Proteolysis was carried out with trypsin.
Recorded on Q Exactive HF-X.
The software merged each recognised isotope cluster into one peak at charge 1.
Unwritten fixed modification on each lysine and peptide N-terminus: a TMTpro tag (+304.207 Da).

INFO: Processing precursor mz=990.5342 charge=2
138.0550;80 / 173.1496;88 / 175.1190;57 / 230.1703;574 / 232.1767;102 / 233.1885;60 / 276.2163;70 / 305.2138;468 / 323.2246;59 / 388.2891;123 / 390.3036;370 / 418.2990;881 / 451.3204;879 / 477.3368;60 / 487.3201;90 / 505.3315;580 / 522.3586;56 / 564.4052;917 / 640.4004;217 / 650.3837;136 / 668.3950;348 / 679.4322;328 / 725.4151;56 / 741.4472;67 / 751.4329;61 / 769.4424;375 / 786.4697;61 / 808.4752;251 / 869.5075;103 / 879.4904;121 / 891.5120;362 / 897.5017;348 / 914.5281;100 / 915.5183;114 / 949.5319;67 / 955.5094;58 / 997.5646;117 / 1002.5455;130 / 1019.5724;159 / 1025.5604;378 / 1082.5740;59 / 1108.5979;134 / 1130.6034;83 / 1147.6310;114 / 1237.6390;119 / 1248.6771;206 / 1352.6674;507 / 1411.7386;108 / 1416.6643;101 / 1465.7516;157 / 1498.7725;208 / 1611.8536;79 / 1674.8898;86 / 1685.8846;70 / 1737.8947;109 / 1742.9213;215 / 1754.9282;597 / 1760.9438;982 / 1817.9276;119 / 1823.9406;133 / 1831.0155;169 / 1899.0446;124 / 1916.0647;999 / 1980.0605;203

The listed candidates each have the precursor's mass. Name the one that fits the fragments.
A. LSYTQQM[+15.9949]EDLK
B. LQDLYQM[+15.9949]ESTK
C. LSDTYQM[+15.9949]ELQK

Chosen: A (LSYTQQM[+15.9949]EDLK). The b and y ions that match come to 12 for A, 2 for B and 3 for C.

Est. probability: 99%
Labelled peaks: whole tag at 305.2138; a1 at 390.3036; b1 at 418.2990; y1 at 451.3204; a2 at 477.3368; b2-H2O at 487.3201; b2 at 505.3315; y2 at 564.4052; a3 at 640.4004; b3-H2O at 650.3837; b3 at 668.3950; y3 at 679.4322; a4 at 741.4472; b4-H2O at 751.4329; b4 at 769.4424; y4 at 808.4752; a5 at 869.5075; b5-H2O at 879.4904; y5-CH4SO at 891.5120; b5 at 897.5017; y5 at 955.5094; a6 at 997.5646; y6-CH4SO at 1019.5724; b6 at 1025.5604; b7-CH4SO at 1108.5979; y7-CH4SO at 1147.6310; b8-CH4SO at 1237.6390; y8-CH4SO at 1248.6771; b9-CH4SO at 1352.6674; y9-CH4SO at 1411.7386; b9 at 1416.6643; b10-CH4SO at 1465.7516; y10-CH4SO at 1498.7725; precursor at 1980.0605